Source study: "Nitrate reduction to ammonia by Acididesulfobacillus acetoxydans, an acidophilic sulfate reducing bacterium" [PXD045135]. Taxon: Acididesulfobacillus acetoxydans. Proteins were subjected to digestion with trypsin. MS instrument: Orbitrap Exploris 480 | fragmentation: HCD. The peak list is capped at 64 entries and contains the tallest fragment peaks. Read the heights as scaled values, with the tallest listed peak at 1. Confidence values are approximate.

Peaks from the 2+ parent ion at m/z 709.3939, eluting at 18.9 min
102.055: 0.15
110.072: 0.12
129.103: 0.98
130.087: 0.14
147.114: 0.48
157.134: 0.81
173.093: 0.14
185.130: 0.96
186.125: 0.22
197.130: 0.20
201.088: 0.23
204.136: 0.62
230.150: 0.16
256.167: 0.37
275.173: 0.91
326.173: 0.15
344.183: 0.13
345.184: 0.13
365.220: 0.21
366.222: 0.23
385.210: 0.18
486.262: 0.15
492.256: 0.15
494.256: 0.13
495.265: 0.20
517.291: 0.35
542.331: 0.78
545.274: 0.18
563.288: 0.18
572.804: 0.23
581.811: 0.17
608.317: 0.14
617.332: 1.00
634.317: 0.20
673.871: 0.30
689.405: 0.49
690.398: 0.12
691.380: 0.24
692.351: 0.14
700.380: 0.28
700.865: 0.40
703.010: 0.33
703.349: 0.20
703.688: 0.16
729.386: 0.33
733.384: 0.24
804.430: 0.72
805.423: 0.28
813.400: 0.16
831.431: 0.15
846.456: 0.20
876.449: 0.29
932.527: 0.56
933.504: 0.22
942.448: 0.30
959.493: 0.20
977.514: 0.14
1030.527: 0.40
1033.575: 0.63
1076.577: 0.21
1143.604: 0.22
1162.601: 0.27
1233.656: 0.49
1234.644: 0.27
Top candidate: ALAETKDFPGIAGK (prob. 0.99)
PTMs: none; Error: +8.4 ppm; Share of listed intensity explained: 68%; Backbone bonds with an ion: 12 of 13; Source protein: Leu/Ile/Val-binding protein family signature (DEACI_1620, A0A8S0XWE0); Position in protein: 345-358; Protein's organism: Acididesulfobacillus acetoxydans; Measured neutral mass: 1416.773 Da; Order not shown by the fragments: P9-G10
Matched peaks: 102.055 is imm E, 129.103 is y1-18, 130.087 is y1-17, 147.114 is y1, 157.134 is a2, 173.093 is AE-28 internal, 185.130 is b2, 186.125 is y2-18, 201.088 is AE internal, 204.136 is y2, 230.150 is TK internal, 256.167 is b3, 275.173 is y3, 385.210 is b4, 486.262 is b5, 517.291 is y10^2, 542.331 is y6, 572.804 is y11-18^2, 581.811 is y11^2, 617.332 is y12^2, 673.871 is y13^2, 689.405 is y7, 700.380 is precursor-18^2, 729.386 is b7, 804.430 is y8, 876.449 is b8, 932.527 is y9, 1030.527 is b10, 1033.575 is y10, 1143.604 is b11, 1233.656 is y12